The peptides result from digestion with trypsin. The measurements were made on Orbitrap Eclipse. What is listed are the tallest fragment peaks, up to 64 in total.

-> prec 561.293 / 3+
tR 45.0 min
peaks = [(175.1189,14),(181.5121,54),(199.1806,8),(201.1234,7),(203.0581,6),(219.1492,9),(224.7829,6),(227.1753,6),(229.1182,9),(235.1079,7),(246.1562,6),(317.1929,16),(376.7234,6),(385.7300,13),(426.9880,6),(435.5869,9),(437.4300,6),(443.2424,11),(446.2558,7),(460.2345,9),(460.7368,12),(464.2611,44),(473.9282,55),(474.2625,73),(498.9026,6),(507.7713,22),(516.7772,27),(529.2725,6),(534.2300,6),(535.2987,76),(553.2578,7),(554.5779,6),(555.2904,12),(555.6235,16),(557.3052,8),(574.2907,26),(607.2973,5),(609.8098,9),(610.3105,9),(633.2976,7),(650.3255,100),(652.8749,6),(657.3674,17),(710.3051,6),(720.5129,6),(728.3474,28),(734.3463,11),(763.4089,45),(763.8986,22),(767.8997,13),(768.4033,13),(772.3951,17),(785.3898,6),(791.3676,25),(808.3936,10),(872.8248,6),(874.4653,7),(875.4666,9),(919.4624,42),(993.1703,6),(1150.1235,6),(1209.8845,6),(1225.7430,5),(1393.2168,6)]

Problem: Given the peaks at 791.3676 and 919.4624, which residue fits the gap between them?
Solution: A gap of 128.0948 fits lysine (K), residue mass 128.0950.

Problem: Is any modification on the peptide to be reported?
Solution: Nope.

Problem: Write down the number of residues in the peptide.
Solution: Residue count: 15.

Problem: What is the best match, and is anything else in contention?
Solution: FDDRVTGKLDAFAAR, very strong, 99%

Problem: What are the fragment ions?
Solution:
175.1189	y1+
201.1234	int VT
229.1182	int LD
235.1079	a2+
246.1562	y2+
317.1929	y3+
435.5869	y12+++
446.2558	y8++
460.2345	b8++
464.2611	y4+
473.9282	y13+++
474.2625	y13+++ iso1
507.7713	b9-H2O++
516.7772	b9++
534.2300	b4+
535.2987	y5+
555.2904	precursor-H2O+++
555.6235	precursor-H2O+++ iso1
574.2907	b10++
609.8098	b11++
610.3105	b11++ iso1
633.2976	b5+
650.3255	y6+
652.8749	y12++
734.3463	b6+
763.4089	y7+
767.8997	y14++
768.4033	y14++ iso1
791.3676	b7+
919.4624	b8+